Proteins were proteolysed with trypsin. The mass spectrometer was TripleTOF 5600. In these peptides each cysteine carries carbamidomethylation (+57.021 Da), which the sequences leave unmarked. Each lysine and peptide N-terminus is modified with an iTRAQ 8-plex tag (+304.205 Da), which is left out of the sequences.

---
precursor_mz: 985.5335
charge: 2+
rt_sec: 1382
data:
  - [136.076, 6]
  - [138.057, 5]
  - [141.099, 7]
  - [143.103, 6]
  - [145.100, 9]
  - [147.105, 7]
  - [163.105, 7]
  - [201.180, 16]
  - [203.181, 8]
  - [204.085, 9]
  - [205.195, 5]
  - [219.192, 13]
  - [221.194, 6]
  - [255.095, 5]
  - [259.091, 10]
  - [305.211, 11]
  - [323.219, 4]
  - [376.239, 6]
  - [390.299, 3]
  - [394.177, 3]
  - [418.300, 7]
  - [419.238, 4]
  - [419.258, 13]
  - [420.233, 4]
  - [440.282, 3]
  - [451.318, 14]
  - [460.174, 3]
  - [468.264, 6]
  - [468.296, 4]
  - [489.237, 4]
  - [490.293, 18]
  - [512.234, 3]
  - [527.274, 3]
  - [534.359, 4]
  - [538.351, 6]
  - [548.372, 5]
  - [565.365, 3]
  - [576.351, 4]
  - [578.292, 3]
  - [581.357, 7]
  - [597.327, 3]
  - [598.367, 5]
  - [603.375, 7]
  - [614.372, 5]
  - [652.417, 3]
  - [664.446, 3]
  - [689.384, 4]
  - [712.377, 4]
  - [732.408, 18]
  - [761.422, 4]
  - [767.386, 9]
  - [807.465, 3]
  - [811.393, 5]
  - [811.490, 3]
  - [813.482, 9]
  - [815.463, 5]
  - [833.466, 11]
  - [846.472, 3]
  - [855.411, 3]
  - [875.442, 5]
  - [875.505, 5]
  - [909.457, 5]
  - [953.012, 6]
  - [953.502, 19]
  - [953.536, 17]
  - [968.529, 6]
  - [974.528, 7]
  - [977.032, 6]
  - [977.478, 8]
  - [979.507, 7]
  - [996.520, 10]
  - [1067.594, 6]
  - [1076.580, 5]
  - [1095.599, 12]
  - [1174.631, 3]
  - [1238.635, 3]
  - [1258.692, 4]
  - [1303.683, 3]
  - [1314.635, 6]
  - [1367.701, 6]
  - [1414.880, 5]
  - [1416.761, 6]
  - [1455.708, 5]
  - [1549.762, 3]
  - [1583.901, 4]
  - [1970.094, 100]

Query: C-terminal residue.
Lysine, K.

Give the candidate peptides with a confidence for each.
NALETYVYNM(+15.99)K [99%]

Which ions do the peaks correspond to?
136.076 = Imm-Y, 305.211 = cleaved tag, 419.258 = b1, 451.318 = y1, 490.293 = b2, 534.359 = y2-64, 603.375 = b3, 732.408 = b4, 767.386 = y10-18^2, 815.463 = b5-18, 833.466 = b5, 953.536 = precursor-64^2, 968.529 = a6, 974.528 = y5, 977.032 = precursor-17^2, 979.507 = b6-17, 996.520 = b6, 1095.599 = b7, 1238.635 = y7, 1303.683 = y8-64, 1367.701 = y8, 1416.761 = y9-64

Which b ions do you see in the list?
b1, b2, b3, b4, b5, b6 and b7.

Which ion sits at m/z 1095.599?
What appears at m/z 1095.599 is b7, namely the first 7 residues (NALETYV), charge 1+.